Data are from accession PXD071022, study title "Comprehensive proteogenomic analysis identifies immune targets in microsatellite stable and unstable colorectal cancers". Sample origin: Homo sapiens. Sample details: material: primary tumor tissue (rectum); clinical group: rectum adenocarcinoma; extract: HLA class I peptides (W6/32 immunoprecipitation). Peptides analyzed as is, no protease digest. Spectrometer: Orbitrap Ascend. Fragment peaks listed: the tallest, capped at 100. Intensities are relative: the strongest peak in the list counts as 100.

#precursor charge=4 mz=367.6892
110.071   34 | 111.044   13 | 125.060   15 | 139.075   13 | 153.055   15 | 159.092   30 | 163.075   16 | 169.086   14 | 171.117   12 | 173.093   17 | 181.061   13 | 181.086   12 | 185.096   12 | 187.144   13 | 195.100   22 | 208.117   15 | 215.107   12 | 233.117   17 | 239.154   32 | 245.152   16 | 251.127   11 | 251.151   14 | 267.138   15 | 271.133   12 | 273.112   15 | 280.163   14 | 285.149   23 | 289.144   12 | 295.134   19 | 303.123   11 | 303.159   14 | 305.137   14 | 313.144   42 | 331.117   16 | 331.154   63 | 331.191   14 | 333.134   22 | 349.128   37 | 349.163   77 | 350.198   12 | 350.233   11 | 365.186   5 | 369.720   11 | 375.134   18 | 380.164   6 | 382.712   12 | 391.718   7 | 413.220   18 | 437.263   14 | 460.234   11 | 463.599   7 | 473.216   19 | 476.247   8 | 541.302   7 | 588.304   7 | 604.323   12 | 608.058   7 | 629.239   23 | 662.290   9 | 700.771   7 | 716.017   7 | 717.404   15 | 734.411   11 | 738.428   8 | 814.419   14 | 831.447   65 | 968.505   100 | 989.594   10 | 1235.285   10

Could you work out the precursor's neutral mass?
It comes to 1466.728 Da, via (m/z − 1.00728) × 4.

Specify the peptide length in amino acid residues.
Residues: 12.

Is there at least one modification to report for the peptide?
No, none to report.

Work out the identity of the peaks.
y3++ +RKW (245.152) | y4 +D (604.323) | y5 +L (717.404) | y6 +N (831.447) | y7 +H (968.505) | y8++ +L (541.302) | y5-H2O++ (350.198) | y6-NH3 (814.419) | y7-NH3++ (476.247) | a2 (173.093) | Imm-H (110.071) | Imm-W (159.092)

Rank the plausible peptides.
AEDALHNLDRKW, probability 99%

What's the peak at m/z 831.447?
m/z 831.447 represents y6, namely the last 6 residues (NLDRKW), charge 1+.

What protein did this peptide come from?
Serine/arginine-rich splicing factor 10 (SRSF10, O75494), residues 64 to 75.